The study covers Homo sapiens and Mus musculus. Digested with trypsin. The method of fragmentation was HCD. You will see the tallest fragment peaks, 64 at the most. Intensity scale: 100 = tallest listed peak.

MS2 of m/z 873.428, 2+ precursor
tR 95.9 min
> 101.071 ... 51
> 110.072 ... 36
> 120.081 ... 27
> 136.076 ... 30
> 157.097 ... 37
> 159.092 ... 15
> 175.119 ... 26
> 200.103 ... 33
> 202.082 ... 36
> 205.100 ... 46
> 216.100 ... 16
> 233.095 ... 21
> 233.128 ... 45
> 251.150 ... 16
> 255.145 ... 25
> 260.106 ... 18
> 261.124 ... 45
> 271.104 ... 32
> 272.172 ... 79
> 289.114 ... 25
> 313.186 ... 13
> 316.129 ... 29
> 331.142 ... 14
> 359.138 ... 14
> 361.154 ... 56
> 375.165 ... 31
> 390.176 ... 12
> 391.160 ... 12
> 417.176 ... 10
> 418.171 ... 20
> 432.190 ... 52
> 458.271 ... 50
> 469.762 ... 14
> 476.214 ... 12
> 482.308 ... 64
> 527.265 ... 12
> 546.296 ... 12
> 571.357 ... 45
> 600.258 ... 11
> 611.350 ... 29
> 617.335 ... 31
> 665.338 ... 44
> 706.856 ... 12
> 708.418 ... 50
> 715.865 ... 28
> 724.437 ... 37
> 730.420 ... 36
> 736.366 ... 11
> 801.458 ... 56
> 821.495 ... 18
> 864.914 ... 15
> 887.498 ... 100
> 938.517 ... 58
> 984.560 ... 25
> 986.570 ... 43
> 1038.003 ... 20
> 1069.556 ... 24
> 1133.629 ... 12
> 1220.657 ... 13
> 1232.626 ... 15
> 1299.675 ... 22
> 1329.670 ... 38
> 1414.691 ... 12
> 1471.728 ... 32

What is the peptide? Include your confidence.
WETPYMHALAAAAASR
Match probability: 99%

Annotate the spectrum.
  110.072 imm. H
  136.076 imm. Y
  159.092 imm. W
  175.119 y1
  316.129 b2
  417.176 b3
  469.762 y10^2
  546.296 y6
  600.258 internal-PYMHA
  617.335 y7
  665.338 y13^2
  706.856 y14-H2O^2
  715.865 y14^2
  730.420 y8
  801.458 y9
  864.914 p-NH3^2
  938.517 y10
  1069.556 y11
  1232.626 y12
  1329.670 y13

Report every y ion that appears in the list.
y1, y6, y7, y8, y9, y10, y11, y12, y13 and y14.

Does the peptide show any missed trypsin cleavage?
Count: 0.